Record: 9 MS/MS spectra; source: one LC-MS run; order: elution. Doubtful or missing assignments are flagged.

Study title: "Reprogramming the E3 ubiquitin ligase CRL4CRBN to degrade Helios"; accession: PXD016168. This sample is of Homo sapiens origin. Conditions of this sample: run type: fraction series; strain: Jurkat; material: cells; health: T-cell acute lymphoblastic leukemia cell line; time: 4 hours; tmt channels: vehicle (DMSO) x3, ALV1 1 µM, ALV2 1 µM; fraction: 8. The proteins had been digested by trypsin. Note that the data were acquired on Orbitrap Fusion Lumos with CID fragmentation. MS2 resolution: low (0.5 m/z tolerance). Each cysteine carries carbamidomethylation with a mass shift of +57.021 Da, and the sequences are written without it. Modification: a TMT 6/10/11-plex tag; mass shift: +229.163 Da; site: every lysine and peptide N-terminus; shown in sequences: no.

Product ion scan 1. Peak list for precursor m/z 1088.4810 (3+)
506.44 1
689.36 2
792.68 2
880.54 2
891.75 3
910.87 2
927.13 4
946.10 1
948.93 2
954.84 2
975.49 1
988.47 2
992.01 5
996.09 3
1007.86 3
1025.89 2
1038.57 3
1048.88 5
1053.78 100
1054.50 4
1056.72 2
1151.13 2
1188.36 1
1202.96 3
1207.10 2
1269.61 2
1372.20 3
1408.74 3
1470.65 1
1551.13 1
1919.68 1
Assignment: no reliable match

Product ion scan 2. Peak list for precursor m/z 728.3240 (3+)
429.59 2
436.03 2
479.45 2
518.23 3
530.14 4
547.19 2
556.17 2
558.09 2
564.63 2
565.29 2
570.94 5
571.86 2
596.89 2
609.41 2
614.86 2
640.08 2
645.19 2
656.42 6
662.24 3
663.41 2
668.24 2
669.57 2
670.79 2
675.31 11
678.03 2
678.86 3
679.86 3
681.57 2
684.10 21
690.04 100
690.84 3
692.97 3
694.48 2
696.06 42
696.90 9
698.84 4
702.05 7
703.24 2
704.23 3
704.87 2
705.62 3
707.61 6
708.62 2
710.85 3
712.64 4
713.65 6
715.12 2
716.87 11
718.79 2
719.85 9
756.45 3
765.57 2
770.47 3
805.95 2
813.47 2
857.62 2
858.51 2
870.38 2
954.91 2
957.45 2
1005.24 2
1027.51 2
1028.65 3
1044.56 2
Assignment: unassigned

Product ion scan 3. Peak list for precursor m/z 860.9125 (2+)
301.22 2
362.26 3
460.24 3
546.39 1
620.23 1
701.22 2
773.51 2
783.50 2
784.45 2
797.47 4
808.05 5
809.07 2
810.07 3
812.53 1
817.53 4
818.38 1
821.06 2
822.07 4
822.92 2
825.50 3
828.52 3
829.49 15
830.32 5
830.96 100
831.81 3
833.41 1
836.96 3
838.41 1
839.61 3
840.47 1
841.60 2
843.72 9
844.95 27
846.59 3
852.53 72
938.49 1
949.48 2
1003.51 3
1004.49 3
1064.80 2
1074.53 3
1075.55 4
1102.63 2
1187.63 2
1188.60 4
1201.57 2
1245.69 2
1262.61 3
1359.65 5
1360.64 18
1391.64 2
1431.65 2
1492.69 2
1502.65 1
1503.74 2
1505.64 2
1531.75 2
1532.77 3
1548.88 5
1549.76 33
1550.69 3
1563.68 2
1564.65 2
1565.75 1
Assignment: no reliable match

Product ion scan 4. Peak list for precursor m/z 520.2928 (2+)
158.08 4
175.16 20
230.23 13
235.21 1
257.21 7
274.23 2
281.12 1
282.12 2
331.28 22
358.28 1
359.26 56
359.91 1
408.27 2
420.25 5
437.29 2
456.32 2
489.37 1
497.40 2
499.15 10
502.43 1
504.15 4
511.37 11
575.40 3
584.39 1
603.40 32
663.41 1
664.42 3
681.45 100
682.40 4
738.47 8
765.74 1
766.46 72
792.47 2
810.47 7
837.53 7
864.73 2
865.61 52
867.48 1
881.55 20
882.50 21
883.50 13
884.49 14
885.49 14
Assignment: not identified

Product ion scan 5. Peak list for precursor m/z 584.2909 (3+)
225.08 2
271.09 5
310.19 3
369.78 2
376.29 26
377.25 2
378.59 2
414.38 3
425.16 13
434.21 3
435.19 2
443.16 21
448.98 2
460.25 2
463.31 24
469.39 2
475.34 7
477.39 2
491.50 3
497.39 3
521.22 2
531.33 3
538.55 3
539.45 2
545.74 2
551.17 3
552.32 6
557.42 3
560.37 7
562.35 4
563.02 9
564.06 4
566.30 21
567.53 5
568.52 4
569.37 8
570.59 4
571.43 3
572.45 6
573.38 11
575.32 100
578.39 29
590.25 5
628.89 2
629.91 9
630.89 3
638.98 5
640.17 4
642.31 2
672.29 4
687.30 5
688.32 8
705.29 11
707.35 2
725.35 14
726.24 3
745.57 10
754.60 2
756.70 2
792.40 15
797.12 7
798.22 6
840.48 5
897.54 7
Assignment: no confident match

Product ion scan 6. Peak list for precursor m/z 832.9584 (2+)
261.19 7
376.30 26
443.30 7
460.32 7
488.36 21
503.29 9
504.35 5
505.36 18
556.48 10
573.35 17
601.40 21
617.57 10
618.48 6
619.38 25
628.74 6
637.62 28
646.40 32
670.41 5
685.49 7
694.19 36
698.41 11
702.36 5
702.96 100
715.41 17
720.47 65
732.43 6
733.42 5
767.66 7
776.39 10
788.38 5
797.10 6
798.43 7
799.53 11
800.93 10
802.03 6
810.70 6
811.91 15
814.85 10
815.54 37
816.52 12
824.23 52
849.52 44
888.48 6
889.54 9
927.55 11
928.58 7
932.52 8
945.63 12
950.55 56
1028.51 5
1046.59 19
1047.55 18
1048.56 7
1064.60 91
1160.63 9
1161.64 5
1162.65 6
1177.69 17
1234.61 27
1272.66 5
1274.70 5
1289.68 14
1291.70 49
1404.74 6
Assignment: unassigned

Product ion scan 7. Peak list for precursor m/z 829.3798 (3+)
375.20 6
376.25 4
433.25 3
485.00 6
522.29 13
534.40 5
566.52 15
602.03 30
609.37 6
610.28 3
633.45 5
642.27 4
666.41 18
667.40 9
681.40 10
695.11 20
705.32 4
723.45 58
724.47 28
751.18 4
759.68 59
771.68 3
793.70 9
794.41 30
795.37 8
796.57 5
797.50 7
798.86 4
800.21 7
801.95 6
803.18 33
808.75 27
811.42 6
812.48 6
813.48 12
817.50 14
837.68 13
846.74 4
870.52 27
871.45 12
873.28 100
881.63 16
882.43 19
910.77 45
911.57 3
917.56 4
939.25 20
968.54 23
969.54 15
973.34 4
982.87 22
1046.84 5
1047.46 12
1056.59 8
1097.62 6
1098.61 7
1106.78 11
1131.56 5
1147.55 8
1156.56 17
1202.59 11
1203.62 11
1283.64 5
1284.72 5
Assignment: no peptide assigned

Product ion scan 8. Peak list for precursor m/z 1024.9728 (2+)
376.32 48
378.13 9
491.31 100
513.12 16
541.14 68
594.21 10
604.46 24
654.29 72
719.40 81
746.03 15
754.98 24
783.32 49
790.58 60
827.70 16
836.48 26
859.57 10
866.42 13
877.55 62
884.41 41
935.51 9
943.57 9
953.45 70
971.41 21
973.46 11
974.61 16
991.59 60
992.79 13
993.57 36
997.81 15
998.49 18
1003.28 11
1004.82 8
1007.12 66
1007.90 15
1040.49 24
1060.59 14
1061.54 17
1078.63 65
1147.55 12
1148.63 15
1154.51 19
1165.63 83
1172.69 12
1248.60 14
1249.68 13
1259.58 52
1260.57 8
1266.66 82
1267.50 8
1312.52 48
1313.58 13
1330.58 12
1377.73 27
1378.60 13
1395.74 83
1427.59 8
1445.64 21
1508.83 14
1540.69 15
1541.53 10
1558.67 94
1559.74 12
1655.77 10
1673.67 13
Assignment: no peptide assigned

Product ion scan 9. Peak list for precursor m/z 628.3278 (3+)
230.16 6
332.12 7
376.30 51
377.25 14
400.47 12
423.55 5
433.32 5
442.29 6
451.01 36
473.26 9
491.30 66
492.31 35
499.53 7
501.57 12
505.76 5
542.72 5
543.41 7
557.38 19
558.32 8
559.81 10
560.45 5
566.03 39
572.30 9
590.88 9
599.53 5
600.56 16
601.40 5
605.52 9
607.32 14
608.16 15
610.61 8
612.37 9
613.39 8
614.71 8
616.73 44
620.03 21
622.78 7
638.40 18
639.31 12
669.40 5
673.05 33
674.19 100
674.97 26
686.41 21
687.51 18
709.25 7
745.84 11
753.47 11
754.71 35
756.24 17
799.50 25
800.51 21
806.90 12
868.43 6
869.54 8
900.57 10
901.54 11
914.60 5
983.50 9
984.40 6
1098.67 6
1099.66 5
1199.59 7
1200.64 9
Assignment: none found